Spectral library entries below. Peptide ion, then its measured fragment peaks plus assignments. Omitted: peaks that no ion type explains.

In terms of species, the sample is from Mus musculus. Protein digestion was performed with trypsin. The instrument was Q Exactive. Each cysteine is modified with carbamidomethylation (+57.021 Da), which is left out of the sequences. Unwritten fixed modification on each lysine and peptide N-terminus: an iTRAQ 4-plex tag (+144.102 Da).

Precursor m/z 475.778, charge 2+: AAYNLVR
mass=112.0870 i=72 label=R-NH3 immonium; mass=136.0760 i=79 label=Y immonium; mass=145.1080 i=201 label=whole tag; mass=158.0920 i=207 label=y1-NH3+; mass=175.1190 i=999 label=y1+; mass=188.1500 i=73 label=a1+;
mass=216.1450 i=77 label=b1+; mass=257.1610 i=69 label=y2-NH3+; mass=274.1870 i=56 label=y2+; mass=278.1130 i=88 label=internal YN; mass=287.1830 i=82 label=b2+; mass=349.1500 i=103 label=internal AYN;
mass=359.7030 i=164 label=y6-NH3++; mass=391.1980 i=44 label=internal YNL; mass=422.2520 i=59 label=a3+; mass=450.2460 i=171 label=b3+; mass=462.2360 i=52 label=internal AYNL; mass=484.2870 i=62 label=y4-NH3+;
mass=501.3170 i=66 label=y4+; mass=536.2950 i=52 label=a4+; mass=564.2900 i=486 label=b4+; mass=649.3840 i=47 label=a5+; mass=664.3780 i=118 label=y5+; mass=677.3770 i=189 label=b5+;
mass=718.3960 i=43 label=y6-NH3+; mass=735.4150 i=331 label=y6+
ID confidence: very strong

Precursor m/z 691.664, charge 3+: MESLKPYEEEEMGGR
mass=136.0760 i=140 label=Y immonium; mass=145.1080 i=999 label=whole tag; mass=158.0920 i=240 label=y1-NH3+; mass=175.1190 i=761 label=y1+; mass=248.1540 i=163 label=a1+; mass=272.1350 i=122 label=y3-NH3+;
mass=276.1500 i=137 label=b1+; mass=420.2020 i=183 label=y4+; mass=439.2570 i=230 label=b5++; mass=492.2250 i=99 label=b3+; mass=549.2450 i=98 label=y5+; mass=807.3310 i=149 label=y7+;
mass=921.4280 i=212 label=b13++; mass=936.3670 i=122 label=y8+; mass=1099.4340 i=101 label=y9+; mass=1196.4880 i=598 label=y10+
ID confidence: very strong

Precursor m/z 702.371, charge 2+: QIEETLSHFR
mass=110.0710 i=406 label=H immonium; mass=120.0810 i=78 label=F immonium; mass=145.1080 i=597 label=whole tag; mass=158.0930 i=77 label=y1-NH3+; mass=175.1190 i=556 label=y1+; mass=197.1030 i=59 label=internal SH-CO;
mass=225.0980 i=173 label=internal SH; mass=245.1730 i=281 label=a1+; mass=273.1680 i=999 label=b1+; mass=285.1350 i=120 label=internal HF; mass=305.1610 i=104 label=y2-NH3+; mass=322.1870 i=163 label=y2+;
mass=358.2560 i=56 label=a2+; mass=372.1670 i=81 label=internal SHF; mass=386.2520 i=183 label=b2+; mass=442.2200 i=221 label=y3-NH3+; mass=459.2460 i=151 label=y3+; mass=515.2950 i=215 label=b3+;
mass=529.2520 i=158 label=y4-NH3+; mass=546.2780 i=187 label=y4+; mass=642.3380 i=69 label=y5-NH3+; mass=644.3380 i=189 label=b4+; mass=659.3630 i=142 label=y5+; mass=693.3670 i=68 label=precursor-H2O++;
mass=693.8610 i=375 label=precursor-NH3++; mass=727.3750 i=165 label=b5-H2O+; mass=743.3820 i=67 label=y6-NH3+; mass=745.3850 i=130 label=b5+; mass=760.4110 i=421 label=y6+; mass=840.4610 i=54 label=b6-H2O+;
mass=858.4720 i=51 label=b6+; mass=871.4420 i=64 label=y7-H2O+; mass=872.4300 i=57 label=y7-NH3+; mass=889.4530 i=438 label=y7+; mass=927.4900 i=130 label=b7-H2O+; mass=945.5030 i=83 label=b7+;
mass=1000.4870 i=104 label=y8-H2O+; mass=1001.4770 i=88 label=y8-NH3+; mass=1018.4960 i=610 label=y8+; mass=1113.5670 i=55 label=y9-H2O+; mass=1114.5580 i=85 label=y9-NH3+; mass=1131.5790 i=812 label=y9+
ID confidence: very strong

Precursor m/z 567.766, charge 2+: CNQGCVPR
mass=112.0870 i=96 label=R-NH3 immonium; mass=133.0430 i=93 label=C(cam) immonium; mass=145.1090 i=382 label=whole tag; mass=158.0920 i=129 label=y1-NH3+; mass=175.1190 i=401 label=y1+; mass=243.1090 i=58 label=internal NQ;
mass=255.1450 i=661 label=y2-NH3+; mass=272.1710 i=509 label=y2+; mass=277.1450 i=583 label=a1+; mass=305.1390 i=515 label=b1+; mass=371.2390 i=128 label=y3+; mass=419.1820 i=181 label=b2+;
mass=460.1600 i=130 label=internal NQGC; mass=519.2450 i=89 label=a3+; mass=531.2690 i=111 label=y4+; mass=547.2420 i=217 label=b3+; mass=559.2580 i=226 label=precursor-NH3++; mass=588.2910 i=428 label=y5+;
mass=604.2630 i=310 label=b4+; mass=699.3210 i=172 label=y6-NH3+; mass=716.3500 i=319 label=y6+; mass=736.3000 i=243 label=a5+; mass=747.2660 i=59 label=b5-NH3+; mass=764.2920 i=478 label=b5+;
mass=813.3660 i=132 label=y7-NH3+; mass=830.3930 i=999 label=y7+; mass=863.3660 i=163 label=b6+
ID confidence: very strong

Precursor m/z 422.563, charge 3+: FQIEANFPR
mass=101.0710 i=88 label=Q immonium; mass=102.0550 i=232 label=E immonium; mass=120.0810 i=493 label=F immonium; mass=145.1080 i=344 label=whole tag; mass=158.0920 i=139 label=y1-NH3+; mass=175.1190 i=599 label=y1+;
mass=186.0870 i=126 label=internal AN; mass=255.1450 i=601 label=y2-NH3+; mass=264.1820 i=95 label=a1+; mass=272.1710 i=503 label=y2+; mass=292.1770 i=355 label=b1+; mass=392.2380 i=79 label=a2+;
mass=402.2130 i=132 label=y3-NH3+; mass=419.2390 i=261 label=y3+; mass=420.2360 i=999 label=b2+; mass=505.3250 i=98 label=a3+; mass=516.2560 i=146 label=y4-NH3+; mass=533.2820 i=312 label=y4+;
mass=533.3210 i=255 label=b3+; mass=587.2930 i=112 label=y5-NH3+; mass=604.3200 i=415 label=y5+; mass=662.3650 i=119 label=b4+; mass=715.3510 i=92 label=y6-H2O+; mass=733.3590 i=125 label=y6+
ID confidence: very strong